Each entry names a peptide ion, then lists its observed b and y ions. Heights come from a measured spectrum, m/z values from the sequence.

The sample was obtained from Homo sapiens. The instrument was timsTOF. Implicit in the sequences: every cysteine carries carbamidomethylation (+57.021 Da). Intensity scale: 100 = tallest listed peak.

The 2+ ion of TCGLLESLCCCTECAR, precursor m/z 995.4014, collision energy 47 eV
319.107 <49> [b(3)]
406.187 <66> [y(3)]
432.191 <61> [b(4)]
535.229 <47> [y(4)]
545.275 <59> [b(5)]
636.277 <48> [y(5)]
674.318 <20> [b(6)]
761.350 <34> [b(7)]
796.308 <20> [y(6)]
874.434 <56> [b(8)]
956.338 <9> [y(7)]
1116.369 <100> [y(8)]
1229.453 <19> [y(9)]
1316.485 <7> [y(10)]
1445.528 <25> [y(11)]
1558.612 <22> [y(12)]

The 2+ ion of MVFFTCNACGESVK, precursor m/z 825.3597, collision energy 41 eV
231.116 <51> [b(2)]
378.185 <100> [b(3)]
519.277 <36> [y(5)]
525.253 <39> [b(4)]
626.301 <53> [b(5)]
679.308 <50> [y(6)]
750.345 <67> [y(7)]
786.331 <16> [b(6)]
864.388 <42> [y(8)]
971.411 <65> [b(8)]
1024.419 <7> [y(9)]
1125.466 <69> [y(10)]
1272.535 <38> [y(11)]
1419.603 <23> [y(12)]

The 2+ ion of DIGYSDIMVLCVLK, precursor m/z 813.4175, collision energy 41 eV
286.140 <60> [b(3)]
449.203 <46> [b(4)]
519.296 <63> [y(4)]
536.235 <83> [b(5)]
632.380 <50> [y(5)]
731.448 <54> [y(6)]
862.489 <90> [y(7)]
975.573 <53> [y(8)]
1090.600 <57> [y(9)]
1177.632 <100> [y(10)]
1397.717 <35> [y(12)]

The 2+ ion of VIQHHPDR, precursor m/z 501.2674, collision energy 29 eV
290.146 <76> [y(2)]
387.199 <89> [y(3)]
478.277 <72> [b(4)]
524.258 <86> [y(4)]
615.336 <28> [b(5)]
661.316 <100> [y(5)]
712.389 <19> [b(6)]
789.375 <56> [y(6)]
902.459 <61> [y(7)]

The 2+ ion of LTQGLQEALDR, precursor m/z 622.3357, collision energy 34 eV
290.146 <55> [y(2)]
400.219 <74> [b(4)]
403.230 <22> [y(3)]
474.267 <71> [y(4)]
513.303 <17> [b(5)]
603.310 <100> [y(5)]
641.362 <35> [b(6)]
731.368 <29> [y(6)]
841.441 <21> [b(8)]
844.452 <25> [y(7)]
901.474 <37> [y(8)]
1029.532 <27> [y(9)]
1130.580 <47> [y(10)]

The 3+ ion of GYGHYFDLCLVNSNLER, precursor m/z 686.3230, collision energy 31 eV
304.162 <46> [y(2)]
366.685 <79> [y(6) 2+]
531.289 <53> [y(4)]
557.227 <44> [b(9) 2+]
578.236 <80> [b(5)]
613.769 <100> [b(10) 2+]
618.321 <94> [y(5)]
725.304 <28> [b(6)]
732.363 <68> [y(6)]
831.432 <97> [y(7)]
840.331 <9> [b(7)]
877.404 <45> [b(15) 2+]
944.516 <78> [y(8)]
953.415 <47> [b(8)]
1113.446 <92> [b(9)]
1226.530 <32> [b(10)]